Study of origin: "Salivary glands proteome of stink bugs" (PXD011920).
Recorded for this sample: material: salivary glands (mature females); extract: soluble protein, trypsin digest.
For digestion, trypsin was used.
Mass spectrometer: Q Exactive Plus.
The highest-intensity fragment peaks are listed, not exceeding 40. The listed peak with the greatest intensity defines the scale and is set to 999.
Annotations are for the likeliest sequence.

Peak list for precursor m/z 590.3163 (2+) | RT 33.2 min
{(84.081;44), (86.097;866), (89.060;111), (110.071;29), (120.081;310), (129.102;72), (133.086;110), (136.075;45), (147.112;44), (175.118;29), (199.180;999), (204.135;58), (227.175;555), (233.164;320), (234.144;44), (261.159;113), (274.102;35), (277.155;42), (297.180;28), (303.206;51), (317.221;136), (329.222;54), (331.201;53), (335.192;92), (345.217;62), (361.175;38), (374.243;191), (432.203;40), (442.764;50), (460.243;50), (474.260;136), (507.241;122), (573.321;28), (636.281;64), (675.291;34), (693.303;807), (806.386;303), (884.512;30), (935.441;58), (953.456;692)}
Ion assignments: {"147.112": "y1", "234.144": "y2", "335.192": "y3", "507.241": "y5", "636.281": "y6", "693.303": "y7", "806.386": "y8", "953.456": "y9", "227.175": "b2", "374.243": "b3", "129.102": "y1-H2O", "432.203": "y4-H2O", "675.291": "y7-H2O", "935.441": "y9-H2O", "199.180": "a2", "233.164": "int(IF-CO)", "261.159": "int(IF)", "274.102": "int(GDT)", "84.081": "Imm-K-NH3", "86.097": "Imm-L/I", "120.081": "Imm-F"}
Leading candidate: LIFIGEGDTSK
Match probability: 99%
Close rivals: none in contention
Calculated mass: 1178.6183 Da | Observed mass: 1178.618 Da